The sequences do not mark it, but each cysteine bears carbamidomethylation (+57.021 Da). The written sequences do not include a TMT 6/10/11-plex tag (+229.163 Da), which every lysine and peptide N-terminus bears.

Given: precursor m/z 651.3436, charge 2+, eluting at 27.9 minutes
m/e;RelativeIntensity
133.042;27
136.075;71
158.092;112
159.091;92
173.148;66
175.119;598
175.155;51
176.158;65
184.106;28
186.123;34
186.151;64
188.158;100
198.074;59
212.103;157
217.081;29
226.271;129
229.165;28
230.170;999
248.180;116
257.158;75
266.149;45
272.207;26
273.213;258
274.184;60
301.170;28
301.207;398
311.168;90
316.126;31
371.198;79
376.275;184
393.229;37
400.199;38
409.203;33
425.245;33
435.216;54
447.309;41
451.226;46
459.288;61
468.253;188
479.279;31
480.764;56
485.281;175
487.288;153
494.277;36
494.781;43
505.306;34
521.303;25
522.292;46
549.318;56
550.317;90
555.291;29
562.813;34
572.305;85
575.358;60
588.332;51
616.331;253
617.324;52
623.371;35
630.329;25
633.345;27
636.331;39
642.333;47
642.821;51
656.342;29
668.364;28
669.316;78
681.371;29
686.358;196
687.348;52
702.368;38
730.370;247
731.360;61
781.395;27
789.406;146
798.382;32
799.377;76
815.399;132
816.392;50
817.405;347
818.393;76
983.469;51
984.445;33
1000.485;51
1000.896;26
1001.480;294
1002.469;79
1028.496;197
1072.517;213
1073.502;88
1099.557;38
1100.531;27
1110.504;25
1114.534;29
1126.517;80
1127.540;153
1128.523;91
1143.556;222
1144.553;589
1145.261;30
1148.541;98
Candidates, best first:
1) AWENSPNVR, probability 99%
Modified residues: only the fixed ones | Elemental formula: C54[13C]4H89N16[15N]O17 | Monoisotopic mass: 1300.6727 Da | Precursor error: -0.0 ppm | Bond coverage: 7 of 8 | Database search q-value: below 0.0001 | Protein: Protein PRRC2C (PRRC2C, Q9Y520) | Taxon: Homo sapiens | Residues whose order the peaks leave open: P6-N7
Annotation: 175.119 y1, 274.184 y2, 485.281 y4, 686.358 y6, 815.399 y7, 1001.480 y8, 301.207 b1, 487.288 b2, 616.331 b3, 730.370 b4, 817.405 b5, 1028.496 b7, 158.092 y1-NH3, 257.158 y2-NH3, 371.198 y3-NH3, 468.253 y4-NH3, 555.291 y5-NH3, 798.382 y7-NH3, 983.469 y8-H2O, 984.445 y8-NH3, 273.213 a1, 459.288 a2, 588.332 a3, 789.406 a5, 642.333 precursor-H2O(2+), 642.821 precursor-NH3(2+), 184.106 PN-CO internal, 212.103 PN internal, 316.126 WE internal, 159.091 immonium W, 230.170 whole tag

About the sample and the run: Sample: Homo sapiens. The sample: strain: SaOS-2; material: osteosarcoma cells; tmt mix: MST4 overexpression and empty vector control, three replicates each. enzyme=trypsin. Recorded with HCD fragmentation (instrument: Orbitrap Fusion).